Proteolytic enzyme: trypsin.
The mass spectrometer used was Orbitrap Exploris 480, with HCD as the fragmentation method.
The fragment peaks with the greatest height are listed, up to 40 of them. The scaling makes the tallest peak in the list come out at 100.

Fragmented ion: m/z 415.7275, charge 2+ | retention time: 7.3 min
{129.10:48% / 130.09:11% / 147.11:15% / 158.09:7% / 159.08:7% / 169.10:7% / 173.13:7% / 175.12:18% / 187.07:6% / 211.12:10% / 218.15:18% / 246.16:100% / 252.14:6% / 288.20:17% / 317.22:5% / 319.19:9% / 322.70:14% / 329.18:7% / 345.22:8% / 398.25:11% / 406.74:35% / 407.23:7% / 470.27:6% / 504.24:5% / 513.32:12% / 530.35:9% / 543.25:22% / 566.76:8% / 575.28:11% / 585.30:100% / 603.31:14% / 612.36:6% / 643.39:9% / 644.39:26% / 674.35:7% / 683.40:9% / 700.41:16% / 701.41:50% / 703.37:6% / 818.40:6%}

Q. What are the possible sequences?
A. ARLEDAR [0.90]

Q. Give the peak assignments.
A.
y1: 175.12
y2: 246.16
y5: 603.31
b4: 470.27
b5: 585.30
y1-NH3: 158.09
b2-NH3: 211.12

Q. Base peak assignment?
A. For m/z 246.16, the assignment is y2: the last 2 residues (AR), charge 1+.

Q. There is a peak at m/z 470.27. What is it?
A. The identity of the m/z 470.27 peak is b4: the first 4 residues (ARLE), charge 1+.

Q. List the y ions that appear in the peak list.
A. y1, y2 and y5.

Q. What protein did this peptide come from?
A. Glycine--tRNA ligase beta subunit (glyS, Q72AU3, Nitratidesulfovibrio vulgaris), residues 323 to 329.